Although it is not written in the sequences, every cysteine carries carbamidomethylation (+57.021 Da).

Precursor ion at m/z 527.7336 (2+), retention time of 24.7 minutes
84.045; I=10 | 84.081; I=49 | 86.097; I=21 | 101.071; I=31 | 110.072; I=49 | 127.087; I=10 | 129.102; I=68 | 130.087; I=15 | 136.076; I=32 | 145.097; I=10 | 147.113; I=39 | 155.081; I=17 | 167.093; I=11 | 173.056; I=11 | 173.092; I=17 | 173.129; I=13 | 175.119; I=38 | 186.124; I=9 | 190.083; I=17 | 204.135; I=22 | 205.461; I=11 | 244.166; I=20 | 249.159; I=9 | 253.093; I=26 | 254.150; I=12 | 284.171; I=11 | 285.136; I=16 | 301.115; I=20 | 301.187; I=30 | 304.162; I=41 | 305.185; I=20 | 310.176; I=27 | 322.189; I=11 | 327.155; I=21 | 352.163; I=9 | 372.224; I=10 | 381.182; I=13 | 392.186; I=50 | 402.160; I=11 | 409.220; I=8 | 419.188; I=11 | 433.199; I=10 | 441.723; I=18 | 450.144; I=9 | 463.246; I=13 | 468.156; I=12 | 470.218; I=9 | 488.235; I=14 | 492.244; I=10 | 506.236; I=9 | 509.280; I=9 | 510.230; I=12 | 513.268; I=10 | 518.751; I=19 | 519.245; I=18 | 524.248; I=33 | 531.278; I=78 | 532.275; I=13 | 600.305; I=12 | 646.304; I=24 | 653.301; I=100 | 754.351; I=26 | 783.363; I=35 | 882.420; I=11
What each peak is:
- 175.119: y1
- 304.162: y2
- 419.188: y3
- 653.301: y5
- 327.155: y5++
- 754.351: y6
- 470.218: y8++
- 173.056: b2
- 301.115: b3
- 402.160: b4
- 433.199: y7-NH3++
- 84.045: imm(E-H2O)
- 101.071: imm(Q)
- 110.072: imm(H)
Peptide candidates:
  DGQTPHDER [confident]
Theoretical neutral mass: 1053.4476 Da
Precursor error: +4.8 ppm
Intensity explained: 28%
Cleavages seen: 7 of 8
Species: Homo sapiens

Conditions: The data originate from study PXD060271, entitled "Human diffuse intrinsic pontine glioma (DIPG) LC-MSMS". This one is from Homo sapiens. Protein cleavage by trypsin. Spectra were recorded on Q Exactive HF using HCD fragmentation.